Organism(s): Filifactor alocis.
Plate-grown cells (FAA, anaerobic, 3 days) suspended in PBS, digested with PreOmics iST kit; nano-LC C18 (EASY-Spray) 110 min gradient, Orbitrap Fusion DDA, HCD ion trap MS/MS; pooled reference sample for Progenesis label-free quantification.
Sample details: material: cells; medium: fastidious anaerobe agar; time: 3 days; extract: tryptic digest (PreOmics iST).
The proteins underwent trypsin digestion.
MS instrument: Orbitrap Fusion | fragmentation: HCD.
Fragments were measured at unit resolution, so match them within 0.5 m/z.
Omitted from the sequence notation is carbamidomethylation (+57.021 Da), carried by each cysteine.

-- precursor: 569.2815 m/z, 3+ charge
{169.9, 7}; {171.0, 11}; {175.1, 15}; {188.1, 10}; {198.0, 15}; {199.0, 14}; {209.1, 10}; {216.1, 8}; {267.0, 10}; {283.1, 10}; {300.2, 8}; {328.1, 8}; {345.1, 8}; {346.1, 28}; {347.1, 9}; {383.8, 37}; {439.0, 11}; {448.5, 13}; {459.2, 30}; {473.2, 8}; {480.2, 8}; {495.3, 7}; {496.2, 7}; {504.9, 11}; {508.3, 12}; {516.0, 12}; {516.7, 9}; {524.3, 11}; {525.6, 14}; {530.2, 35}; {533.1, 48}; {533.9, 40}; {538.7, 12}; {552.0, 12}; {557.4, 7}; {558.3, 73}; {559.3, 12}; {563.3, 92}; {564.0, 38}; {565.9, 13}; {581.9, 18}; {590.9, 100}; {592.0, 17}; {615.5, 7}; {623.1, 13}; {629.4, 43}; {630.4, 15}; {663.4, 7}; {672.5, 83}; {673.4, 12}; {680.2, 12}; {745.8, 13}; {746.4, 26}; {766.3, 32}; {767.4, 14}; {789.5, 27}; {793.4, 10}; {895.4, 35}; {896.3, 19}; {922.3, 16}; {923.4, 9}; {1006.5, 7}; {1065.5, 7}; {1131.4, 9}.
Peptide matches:
- QSFYDGIEHAVIGNR, probability 0.99
Modified residues: none
Calculated monoisotopic mass: 1704.8220 Da
Explained intensity: 69%
Cleavages seen: 12 of 14
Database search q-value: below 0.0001
Taxon: Filifactor alocis
Observed mass: 1704.823 Da
Order not fixed by the main ion series: I12-N14
Peak labels: y_1 = 175.1; a_2 = 188.1; b_2-H2O = 198.0; b_2 = 216.1; b_3-H2O = 345.1; y_3 or b_3-NH3 = 346.1; y_7++ = 383.8; y_8++ or y_12+++ = 448.5; y_4 = 459.2; y_9++ = 504.9; y_10-H2O++ = 524.3; b_9-H2O++ = 530.2; y_10++ = 533.1; y_5 = 558.3; y_5 13C = 559.3; prec-H2O+++ = 563.3; b_10-H2O++ = 565.9; y_11-H2O++ = 581.9; y_11++ = 590.9; b_5-H2O = 623.1; y_6 = 629.4; y_6 13C = 630.4; y_12-H2O++ = 663.4; y_12++ = 672.5; b_6-H2O = 680.2; y_13++ = 745.8; b_14++ or y_7 = 766.3; y_14++ = 789.5; y_8 = 895.4; y_8 13C = 896.3; y_10 = 1065.5; b_10-NH3 = 1131.4